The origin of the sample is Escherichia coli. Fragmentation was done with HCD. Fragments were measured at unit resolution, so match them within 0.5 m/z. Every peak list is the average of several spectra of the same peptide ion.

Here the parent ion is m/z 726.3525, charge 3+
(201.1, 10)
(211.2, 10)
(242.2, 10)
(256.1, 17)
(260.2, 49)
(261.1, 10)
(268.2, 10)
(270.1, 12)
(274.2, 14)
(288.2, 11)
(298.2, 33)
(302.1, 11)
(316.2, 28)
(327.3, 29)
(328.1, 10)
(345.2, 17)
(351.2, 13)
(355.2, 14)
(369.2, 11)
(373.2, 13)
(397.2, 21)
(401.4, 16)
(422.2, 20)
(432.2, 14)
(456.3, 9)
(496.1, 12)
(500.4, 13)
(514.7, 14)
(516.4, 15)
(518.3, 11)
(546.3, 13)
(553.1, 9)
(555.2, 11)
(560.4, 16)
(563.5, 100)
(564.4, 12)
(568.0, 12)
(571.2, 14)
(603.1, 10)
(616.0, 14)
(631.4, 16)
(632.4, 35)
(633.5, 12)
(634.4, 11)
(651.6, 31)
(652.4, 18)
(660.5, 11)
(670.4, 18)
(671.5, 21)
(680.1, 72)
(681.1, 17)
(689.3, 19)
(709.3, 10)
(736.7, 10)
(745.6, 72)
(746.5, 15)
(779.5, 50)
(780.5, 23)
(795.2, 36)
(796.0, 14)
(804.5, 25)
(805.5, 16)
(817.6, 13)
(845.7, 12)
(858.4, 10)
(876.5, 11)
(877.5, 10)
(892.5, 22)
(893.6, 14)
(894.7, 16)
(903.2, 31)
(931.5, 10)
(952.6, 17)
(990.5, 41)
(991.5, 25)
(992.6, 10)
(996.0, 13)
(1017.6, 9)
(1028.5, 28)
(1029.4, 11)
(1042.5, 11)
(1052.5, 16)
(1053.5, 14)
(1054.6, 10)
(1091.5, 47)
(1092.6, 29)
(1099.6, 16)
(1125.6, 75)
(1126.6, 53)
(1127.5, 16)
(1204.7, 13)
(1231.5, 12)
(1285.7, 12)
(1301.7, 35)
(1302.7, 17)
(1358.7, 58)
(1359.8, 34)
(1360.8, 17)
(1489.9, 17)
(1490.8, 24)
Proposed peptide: AN(deam)SVDTVMGPLTWDEKGDLK
Assignment confidence: very high, 99%
Modified residues: deamidation on N2
Formula: C94H149N23O34S
Intensity explained: 41%
Cleavages seen: 16 of 19
Protein match: Leu/Ile/Val-binding protein (livJ, P0AD96)
Protein's organism: Escherichia coli
Identified fragments: y2 (260.2); y4 (432.2); y5 (560.4); y6 (689.3); y7 (804.5); y8 (990.5); y9 (1091.5); y9++ (546.3); y10 (1204.7); y10++ (603.1); y11 (1301.7); y11++ (651.6); y12 (1358.7); y12++ (680.1); y13 (1489.9); y13++ (745.6); y14++ (795.2); y15++ (845.7); y16++ (903.2); y17++ (952.6); y18++ (996.0); b3 (274.2); b4 (373.2); b9 (876.5); b4-H2O (355.2); b6-H2O (571.2); b9-H2O (858.4); y7 13C (805.5); y8 13C (991.5); y9 13C (1092.6); y11 13C (1302.7); y12 13C (1359.8)